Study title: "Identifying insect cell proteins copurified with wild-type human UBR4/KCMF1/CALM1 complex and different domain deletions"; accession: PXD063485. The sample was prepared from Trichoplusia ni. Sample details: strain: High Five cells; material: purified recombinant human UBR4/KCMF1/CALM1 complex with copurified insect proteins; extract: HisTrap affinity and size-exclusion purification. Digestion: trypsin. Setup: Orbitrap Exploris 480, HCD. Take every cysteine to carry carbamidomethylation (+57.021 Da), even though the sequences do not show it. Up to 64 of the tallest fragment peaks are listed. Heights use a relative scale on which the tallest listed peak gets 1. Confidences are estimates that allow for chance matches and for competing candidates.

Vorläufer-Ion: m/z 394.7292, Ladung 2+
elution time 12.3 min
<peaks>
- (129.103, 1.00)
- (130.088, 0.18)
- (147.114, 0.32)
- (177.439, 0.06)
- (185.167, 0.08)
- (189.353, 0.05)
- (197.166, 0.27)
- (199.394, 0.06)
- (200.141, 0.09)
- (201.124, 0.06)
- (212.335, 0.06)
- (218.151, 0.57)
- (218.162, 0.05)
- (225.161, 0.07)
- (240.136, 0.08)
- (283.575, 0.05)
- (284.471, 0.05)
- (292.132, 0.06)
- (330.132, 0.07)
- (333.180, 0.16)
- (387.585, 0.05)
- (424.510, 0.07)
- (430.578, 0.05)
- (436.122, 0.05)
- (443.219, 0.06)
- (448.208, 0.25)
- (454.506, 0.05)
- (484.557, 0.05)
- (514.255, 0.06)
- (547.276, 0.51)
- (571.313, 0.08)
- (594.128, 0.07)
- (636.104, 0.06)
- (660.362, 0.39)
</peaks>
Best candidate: KIVDDAK
Estimated confidence: very strong, 99%
Molecular formula: C34H61N9O12
Calculated mass: 787.4440 Da
Mass error: -0.2 ppm
Backbone bonds with an ion: 6 of 6
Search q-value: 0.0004
Taxon: Trichoplusia ni
Fragment annotation:
<peaks>
- (129.103, 1.00) "y1-H2O"
- (130.088, 0.18) "y1-NH3"
- (147.114, 0.32) "y1"
- (177.439, 0.06) "unknown"
- (185.167, 0.08) "unknown"
- (189.353, 0.05) "unknown"
- (197.166, 0.27) "unknown"
- (199.394, 0.06) "unknown"
- (200.141, 0.09) "y2-H2O"
- (201.124, 0.06) "y2-NH3"
- (212.335, 0.06) "unknown"
- (218.151, 0.57) "y2"
- (218.162, 0.05) "unknown"
- (225.161, 0.07) "b2-NH3"
- (240.136, 0.08) "unknown"
- (283.575, 0.05) "unknown"
- (284.471, 0.05) "unknown"
- (292.132, 0.06) "unknown"
- (330.132, 0.07) "internal-VDD"
- (333.180, 0.16) "y3"
- (387.585, 0.05) "unknown"
- (424.510, 0.07) "unknown"
- (430.578, 0.05) "unknown"
- (436.122, 0.05) "unknown"
- (443.219, 0.06) "internal-IVDD"
- (448.208, 0.25) "y4"
- (454.506, 0.05) "unknown"
- (484.557, 0.05) "unknown"
- (514.255, 0.06) "unknown"
- (547.276, 0.51) "y5"
- (571.313, 0.08) "b5"
- (594.128, 0.07) "unknown"
- (636.104, 0.06) "unknown"
- (660.362, 0.39) "y6"
</peaks>